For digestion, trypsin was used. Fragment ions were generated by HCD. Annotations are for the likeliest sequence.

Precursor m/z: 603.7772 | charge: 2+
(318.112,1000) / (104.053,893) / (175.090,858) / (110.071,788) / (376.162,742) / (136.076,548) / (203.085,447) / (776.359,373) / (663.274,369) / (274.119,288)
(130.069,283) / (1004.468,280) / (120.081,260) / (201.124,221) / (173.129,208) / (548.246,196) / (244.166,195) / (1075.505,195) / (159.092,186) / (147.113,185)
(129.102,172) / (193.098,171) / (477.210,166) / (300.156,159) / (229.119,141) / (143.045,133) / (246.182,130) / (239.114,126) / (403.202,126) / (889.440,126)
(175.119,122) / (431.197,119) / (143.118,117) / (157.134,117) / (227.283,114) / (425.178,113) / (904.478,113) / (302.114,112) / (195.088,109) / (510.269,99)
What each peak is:
  376.162 y3
  477.210 y4
  548.246 y5
  663.274 y6
  776.359 y7
  889.440 y8
  1004.468 y9
  1075.505 y10
  203.085 b2
  318.112 b3
  431.197 b4
  175.090 a2
  403.202 a4
  195.088 internal-HG
  201.124 internal-DL-CO
  229.119 internal-DL
  239.114 internal-TH
  300.156 internal-ADL
  425.178 internal-DATH
  104.053 imm. M
  110.071 imm. H
  136.076 imm. Y
Peptide call: MADLLDATHGY
Posterior probability: 99%
Alternative assignments: none close
Modifications: none
Precursor error: +1.0 ppm
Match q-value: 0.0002
Measured neutral mass: 1205.540 Da
Cleavage: one end was not made by the enzyme
Order not shown by the fragments: H9-Y11